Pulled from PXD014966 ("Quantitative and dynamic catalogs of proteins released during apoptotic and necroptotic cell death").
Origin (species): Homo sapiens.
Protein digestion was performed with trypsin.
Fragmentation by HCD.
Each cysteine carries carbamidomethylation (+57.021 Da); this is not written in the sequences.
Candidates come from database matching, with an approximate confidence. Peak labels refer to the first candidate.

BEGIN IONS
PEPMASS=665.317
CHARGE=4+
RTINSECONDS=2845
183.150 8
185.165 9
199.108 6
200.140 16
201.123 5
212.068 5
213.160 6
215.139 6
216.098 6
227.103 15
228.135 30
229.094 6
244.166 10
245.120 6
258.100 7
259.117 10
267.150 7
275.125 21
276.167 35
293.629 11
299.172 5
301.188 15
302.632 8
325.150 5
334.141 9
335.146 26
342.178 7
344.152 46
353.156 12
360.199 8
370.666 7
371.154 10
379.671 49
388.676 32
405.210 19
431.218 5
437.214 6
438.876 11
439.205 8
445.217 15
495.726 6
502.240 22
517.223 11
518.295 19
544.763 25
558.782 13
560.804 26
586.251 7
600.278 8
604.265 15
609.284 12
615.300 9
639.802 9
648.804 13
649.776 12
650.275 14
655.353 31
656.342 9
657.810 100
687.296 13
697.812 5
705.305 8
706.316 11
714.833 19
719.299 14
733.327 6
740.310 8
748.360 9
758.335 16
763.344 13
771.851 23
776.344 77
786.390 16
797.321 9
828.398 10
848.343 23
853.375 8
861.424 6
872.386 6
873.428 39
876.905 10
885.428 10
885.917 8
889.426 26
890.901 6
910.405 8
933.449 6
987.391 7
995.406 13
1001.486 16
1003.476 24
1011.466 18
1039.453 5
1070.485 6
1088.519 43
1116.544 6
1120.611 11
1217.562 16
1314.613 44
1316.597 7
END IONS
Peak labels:
199.108 internal-PE-28
200.140 internal-IN-28
216.098 internal-QS
227.103 internal-PE
228.135 internal-IN
229.094 internal-NN
259.117 b4^2+
275.125 b2
276.167 y2
293.629 b5-18^2+
299.172 internal-AIN
302.632 b5^2+
342.178 internal-NLN
344.152 b6-18^2+
353.156 b6^2+
371.154 b3-18
379.671 b7-18^2+
388.676 b7^2+
405.210 y3
437.214 y7^2+
438.876 y11^3+
445.217 b8^2+
502.240 b9^2+
517.223 b4
518.295 y4
544.763 y9^2+
558.782 b10^2+
586.251 b5-18
600.278 y10-18^2+
604.265 b5
609.284 y10^2+
648.804 y11-18^2+
655.353 y5
657.810 y11^2+
687.296 b6-18
705.305 b6
706.316 y12-17^2+
714.833 y12^2+
758.335 b7-18
763.344 y13-17^2+
771.851 y13^2+
776.344 b7
786.390 y6
828.398 y14^2+
873.428 y7
876.905 y15-17^2+
885.428 y15^2+
889.426 b8
933.449 y16-17^2+
1001.486 y8
1003.476 b9
1088.519 y9
1116.544 b10
1217.562 y10
1314.613 y11
First choice: HHNQSTAINLNNPESQSMHLETR (99%)
Elemental formula: C108H172N38O39S
Monoisotopic mass: 2657.2365 Da
Intensity explained: 72%
Cleavages seen: 19 of 22
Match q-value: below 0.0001
Taxon: Homo sapiens
Residues whose order the peaks leave open: N3-Q4, T22-R23